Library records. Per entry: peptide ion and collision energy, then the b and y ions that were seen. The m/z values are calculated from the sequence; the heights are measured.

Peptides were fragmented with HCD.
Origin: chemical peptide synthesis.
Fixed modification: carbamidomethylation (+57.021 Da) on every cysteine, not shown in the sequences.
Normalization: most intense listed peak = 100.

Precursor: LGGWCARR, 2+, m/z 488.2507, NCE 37
171.113 35 b2
175.119 100 y1
228.134 13 b3
281.648 5 y4^2
374.687 9 y5^2
402.257 6 y3
403.198 27 y6^2
414.214 6 b4
431.709 61 y7^2
562.288 14 y4
574.244 5 b5
801.382 14 b7
805.389 5 y6
862.410 14 y7

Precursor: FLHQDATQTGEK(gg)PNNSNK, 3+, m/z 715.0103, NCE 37
147.113 12 y1
261.156 16 y2
337.167 5 y6^2
348.188 13 y3
398.219 23 b3
407.198 5 b7^2
458.236 6 y7^2
462.231 11 y4
526.277 4 b4
576.274 11 y5
641.304 14 b5
673.326 100 y6
712.341 21 b6
813.389 12 b7
915.464 11 y7
941.448 5 b8
1044.507 7 y8
1101.528 9 y9
1202.576 7 y10
1228.559 5 b11

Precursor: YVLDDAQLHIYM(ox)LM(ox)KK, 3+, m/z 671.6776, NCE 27
147.113 4 y1
263.139 24 b2
275.208 2 y2
376.223 2 b3
668.859 2 y10^2
704.378 4 y11^2
761.891 9 y12^2
819.405 25 y13^2
845.426 2 y6
875.947 100 y14^2
925.481 8 y15^2
958.510 2 y7
1095.569 3 y8

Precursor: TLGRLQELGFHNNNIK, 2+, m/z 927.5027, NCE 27
147.113 4 y1
428.262 7 b4
488.283 10 y4
541.346 5 b5
602.326 16 y5
626.844 5 b11^2
669.404 6 b6
683.865 10 b12^2
739.385 11 y6
740.886 14 b13^2
797.908 87 b14^2
820.437 9 y14^2
854.450 100 b15^2
886.453 7 y7
911.531 18 b8
943.474 18 y8
968.552 13 b9
1056.558 10 y9
1115.621 23 b10
1252.680 19 b11
1366.723 12 b12
1426.744 4 y12
1480.766 7 b13

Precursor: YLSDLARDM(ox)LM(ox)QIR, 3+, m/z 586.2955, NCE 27
277.155 12 b2
364.187 2 b3
547.776 2 y8^2
583.294 5 y9^2
639.836 10 y10^2
697.350 8 y11^2
740.866 100 y12^2
797.408 15 y13^2

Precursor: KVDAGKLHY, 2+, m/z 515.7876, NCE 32
182.081 29 y1
228.171 13 b2
319.140 54 y2
343.198 9 b3
402.206 5 y7^2
414.235 1 b4
425.251 46 b8^2
432.224 16 y3
451.740 7 y8^2
471.256 5 b5
560.319 4 y4
599.351 7 b6
617.341 14 y5
688.378 32 y6
712.435 7 b7
803.405 100 y7
902.473 49 y8

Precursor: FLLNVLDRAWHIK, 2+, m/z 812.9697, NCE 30
147.113 18 y1
260.197 24 y2
261.160 31 b2
397.256 19 y3
626.352 12 y10^2
682.893 21 y11^2
683.375 100 b11^2
739.917 39 b12^2
810.473 14 y6
815.466 13 b7
925.500 11 y7
1038.584 35 y8
1042.604 11 b9
1137.653 9 y9
1228.684 52 b10
1251.696 14 y10
1365.743 27 b11

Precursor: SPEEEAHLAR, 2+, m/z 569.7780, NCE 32
175.119 16 y1
185.092 32 b2
246.156 15 y2
284.172 2 y5^2
314.135 19 b3
348.693 2 y6^2
359.240 18 y3
413.214 5 y7^2
443.177 10 b4
477.736 14 y8^2
482.722 1 b9^2
496.299 31 y4
526.262 100 y9^2
567.336 40 y5
572.220 7 b5
643.257 4 b6
696.379 42 y6
780.316 5 b7
825.421 58 y7
893.400 4 b8
954.464 56 y8
964.437 5 b9
1051.517 3 y9

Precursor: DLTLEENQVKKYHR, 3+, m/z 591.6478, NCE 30
175.119 7 y1
229.118 17 b2
302.172 1 y4^2
312.178 1 y2
330.166 7 b3
475.241 8 y3
536.804 5 y8^2
601.325 15 y9^2
603.336 7 y4
665.847 51 y10^2
722.389 50 y11^2
772.913 100 y12^2
1072.601 2 y8
1201.644 1 y9
1330.686 1 y10

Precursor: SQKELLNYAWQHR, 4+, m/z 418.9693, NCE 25
147.417 4 y3^3
175.119 32 y1
216.098 20 b2
220.622 3 y3^2
287.477 2 y6^3
293.663 7 b5^2
312.178 27 y2
313.662 25 y4^2
344.193 8 b3
349.180 38 y5^2
350.205 2 b6^2
400.881 5 y9^3
430.712 71 y6^2
440.236 47 y3
473.235 29 b4
486.593 23 y11^3
487.733 100 y7^2
524.277 5 b9^2
529.279 3 y12^3
544.275 24 y8^2
586.320 79 b5
600.817 10 y9^2
626.316 73 y4
665.339 7 y10^2
697.353 63 y5
699.404 11 b6
813.446 3 b7
860.416 7 y6
974.459 2 y7

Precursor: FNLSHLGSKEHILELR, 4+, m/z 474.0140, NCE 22
262.119 22 b2
288.203 4 y2
432.254 4 y11^3
455.242 4 b12^3
477.940 7 y12^3
506.951 30 y13^3
530.330 11 y4
544.646 100 y14^3
582.660 81 y15^3
591.336 11 y10^2
625.817 4 b11^2
647.878 4 y11^2

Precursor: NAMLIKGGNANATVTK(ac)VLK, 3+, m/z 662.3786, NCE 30
147.113 34 y1
186.087 71 b2
260.197 22 y2
317.128 70 b3
359.265 16 y3
365.247 5 y6^2
430.212 41 b4
485.761 6 b10^2
529.371 18 y4
542.782 6 b11^2
543.296 18 b5
578.301 24 b12^2
630.419 87 y5
721.920 59 y14^2
729.487 80 y6
778.462 72 y15^2
785.434 17 b8
830.535 100 y7
835.004 57 y16^2
899.477 23 b9
900.524 92 y17^2
901.572 56 y8
970.514 21 b10
1015.615 24 y9
1084.557 5 b11
1314.738 30 y13